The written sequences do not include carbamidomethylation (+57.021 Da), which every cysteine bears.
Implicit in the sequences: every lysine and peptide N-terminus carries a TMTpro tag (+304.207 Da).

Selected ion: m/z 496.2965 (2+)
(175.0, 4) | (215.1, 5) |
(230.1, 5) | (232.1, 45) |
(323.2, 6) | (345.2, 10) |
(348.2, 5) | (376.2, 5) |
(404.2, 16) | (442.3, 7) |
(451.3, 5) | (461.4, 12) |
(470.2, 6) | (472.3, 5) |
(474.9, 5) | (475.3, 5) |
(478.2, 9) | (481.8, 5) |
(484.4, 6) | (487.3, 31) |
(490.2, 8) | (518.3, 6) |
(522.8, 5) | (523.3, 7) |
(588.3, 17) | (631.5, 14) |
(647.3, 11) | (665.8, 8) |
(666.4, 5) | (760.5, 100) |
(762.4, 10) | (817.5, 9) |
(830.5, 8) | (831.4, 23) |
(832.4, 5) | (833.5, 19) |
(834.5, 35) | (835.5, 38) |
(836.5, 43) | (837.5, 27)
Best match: VGGLEGR [99%]
PTMs: only the fixed ones
Molecular formula: C36[13C]7H75N11[15N]2O13
Mass error: +0.2 ppm
Cleavages seen: 6 of 6
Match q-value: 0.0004
Residues the ladder does not order: none
Fragment assignments:
(175.0, 4) = y1 | (215.1, 5) = y2-NH3 |
(230.1, 5) = none | (232.1, 45) = y2 |
(323.2, 6) = none | (345.2, 10) = none |
(348.2, 5) = none | (376.2, 5) = a1 |
(404.2, 16) = b1 | (442.3, 7) = none |
(451.3, 5) = none | (461.4, 12) = b2 |
(470.2, 6) = none | (472.3, 5) = none |
(474.9, 5) = none | (475.3, 5) = none |
(478.2, 9) = none | (481.8, 5) = none |
(484.4, 6) = none | (487.3, 31) = precursor-H2O 2+ |
(490.2, 8) = a3 | (518.3, 6) = b3 |
(522.8, 5) = none | (523.3, 7) = none |
(588.3, 17) = y6 | (631.5, 14) = b4 |
(647.3, 11) = none | (665.8, 8) = none |
(666.4, 5) = none | (760.5, 100) = b5 |
(762.4, 10) = none | (817.5, 9) = b6 |
(830.5, 8) = none | (831.4, 23) = none |
(832.4, 5) = none | (833.5, 19) = none |
(834.5, 35) = none | (835.5, 38) = none |
(836.5, 43) = none | (837.5, 27) = none

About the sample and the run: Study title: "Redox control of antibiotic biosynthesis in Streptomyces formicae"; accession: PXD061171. The analysed material came from Streptomyces formicae. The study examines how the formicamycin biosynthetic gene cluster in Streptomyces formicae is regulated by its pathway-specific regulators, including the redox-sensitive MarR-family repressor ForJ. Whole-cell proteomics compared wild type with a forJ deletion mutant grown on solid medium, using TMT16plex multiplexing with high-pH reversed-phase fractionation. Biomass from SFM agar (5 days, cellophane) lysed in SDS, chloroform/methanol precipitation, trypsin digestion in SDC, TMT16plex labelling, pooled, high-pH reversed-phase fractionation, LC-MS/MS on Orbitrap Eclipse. Experimental condition: material: whole-cell biomass; medium: SFM agar; time: 5 days growth. Proteins were subjected to digestion with trypsin. Run on Orbitrap Eclipse, fragmented with CID. Expect fragment mass errors of up to 0.5 m/z.